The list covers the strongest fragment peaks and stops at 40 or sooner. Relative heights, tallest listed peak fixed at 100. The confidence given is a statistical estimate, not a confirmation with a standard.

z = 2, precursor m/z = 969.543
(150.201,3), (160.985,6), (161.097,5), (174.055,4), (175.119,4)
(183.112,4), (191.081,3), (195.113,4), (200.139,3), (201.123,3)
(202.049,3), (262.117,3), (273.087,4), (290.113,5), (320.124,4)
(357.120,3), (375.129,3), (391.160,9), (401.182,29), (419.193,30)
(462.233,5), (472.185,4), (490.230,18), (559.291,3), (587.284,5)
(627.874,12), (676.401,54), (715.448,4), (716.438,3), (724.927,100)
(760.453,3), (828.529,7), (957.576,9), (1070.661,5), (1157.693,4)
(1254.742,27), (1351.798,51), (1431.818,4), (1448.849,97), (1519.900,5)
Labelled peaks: 175.12 = y1 +R, 715.45 = y6, 828.53 = y7 +L, 957.58 = y8 +E, 1070.66 = y9 +I, 1157.69 = y10 +S, 1254.74 = y11 +P, 627.87 = y11^2, 1351.80 = y12 +P, 676.40 = y12^2, 1448.85 = y13 +P, 724.93 = y13^2, 1519.90 = y14 +A, 760.45 = y14^2, 201.12 = b2 +VT, 419.19 = b3 +W(diox), 490.23 = b4 +A, 587.28 = b5 +P, 1431.82 = y13-NH3, 183.11 = b2-H2O, 401.18 = b3-H2O, 462.23 = a4, 559.29 = a5, 195.11 = int PP, 262.12 = int W(diox)A-CO, 290.11 = int W(diox)A, 320.12 = int TW(diox), 391.16 = int TW(diox)A
Best match: VTW(diox)APPPSIELTNLLVR - 90%
Bonds covered: 11 of 16; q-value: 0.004; Source protein: Fibronectin (Fn1, P11276); Protein positions: 1375-1391; Neutral mass: 1937.071 Da

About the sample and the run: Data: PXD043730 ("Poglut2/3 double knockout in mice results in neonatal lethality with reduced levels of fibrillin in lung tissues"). Sample source (organism): Mus musculus. Protein digestion was performed with trypsin. Run on Q Exactive, fragmented with HCD.